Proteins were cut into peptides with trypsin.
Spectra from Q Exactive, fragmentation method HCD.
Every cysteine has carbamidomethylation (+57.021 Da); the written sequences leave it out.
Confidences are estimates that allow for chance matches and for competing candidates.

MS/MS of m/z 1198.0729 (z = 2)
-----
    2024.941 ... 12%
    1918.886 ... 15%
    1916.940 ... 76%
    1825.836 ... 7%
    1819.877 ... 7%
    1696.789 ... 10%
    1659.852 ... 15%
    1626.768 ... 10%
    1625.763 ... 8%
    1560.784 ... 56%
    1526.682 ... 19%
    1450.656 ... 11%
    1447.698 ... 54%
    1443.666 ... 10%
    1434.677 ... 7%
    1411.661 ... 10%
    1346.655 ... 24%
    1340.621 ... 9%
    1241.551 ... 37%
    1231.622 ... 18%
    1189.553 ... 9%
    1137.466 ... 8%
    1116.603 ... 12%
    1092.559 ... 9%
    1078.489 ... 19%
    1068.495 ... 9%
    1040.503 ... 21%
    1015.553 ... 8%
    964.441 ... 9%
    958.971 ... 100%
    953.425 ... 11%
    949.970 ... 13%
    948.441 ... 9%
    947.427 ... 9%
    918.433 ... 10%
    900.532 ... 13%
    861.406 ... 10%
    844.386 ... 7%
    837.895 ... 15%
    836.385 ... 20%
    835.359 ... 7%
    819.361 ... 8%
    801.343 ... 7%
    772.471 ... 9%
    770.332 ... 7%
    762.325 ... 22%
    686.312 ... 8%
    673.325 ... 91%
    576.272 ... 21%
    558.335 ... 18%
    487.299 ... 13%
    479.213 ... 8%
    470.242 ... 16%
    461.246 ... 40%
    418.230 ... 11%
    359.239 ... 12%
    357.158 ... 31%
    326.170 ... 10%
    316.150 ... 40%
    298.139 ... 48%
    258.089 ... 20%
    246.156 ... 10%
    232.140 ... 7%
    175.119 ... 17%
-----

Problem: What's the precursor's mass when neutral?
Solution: The calculation (m/z − 1.00728) × 2 returns 2394.131 Da.

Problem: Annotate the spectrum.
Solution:
m/z 175.119: y1 +R
m/z 246.156: y2 +A
m/z 359.239: y3 +L
m/z 487.299: y4 +Q
m/z 558.335: y5 +A
m/z 772.471: y7 +TL
m/z 900.532: y8 +Q
m/z 1015.553: y9 +D
m/z 1116.603: y10 +T
m/z 1231.622: y11 +D
m/z 1346.655: y12 +D
m/z 1447.698: y13 +T
m/z 1560.784: y14 +L
m/z 1659.852: y15 +V
m/z 1819.877: y16 +C
m/z 1916.940: y17 +P
m/z 958.971: y17^2
m/z 1040.503: y18^2 +Y
m/z 316.150: b3 +DSL
m/z 479.213: b4 +Y
m/z 576.272: b5 +P
m/z 835.359: b7 +CV
m/z 948.441: b8 +L
m/z 949.970: y17-H2O^2
m/z 298.139: b3-H2O
m/z 1189.553: prec-NH3^2
m/z 258.089: internal PC
m/z 357.158: internal PCV
m/z 470.242: internal PCVL
m/z 686.312: internal PCVLTD

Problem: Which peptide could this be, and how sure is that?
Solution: DSLYPCVLTDDTDQTLAQLAR - secure

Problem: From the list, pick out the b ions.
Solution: b3, b4, b5, b7 and b8.

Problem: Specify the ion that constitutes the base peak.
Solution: The ion at m/z 958.971 is y17^2, corresponding to the last 17 residues (PCVLTDDTDQTLAQLAR), charge 2+.

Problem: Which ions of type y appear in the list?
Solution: y1, y2, y3, y4, y5, y7, y8, y9, y10, y11, y12, y13, y14, y15, y16, y17 and y18.

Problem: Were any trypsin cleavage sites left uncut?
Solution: No site was missed.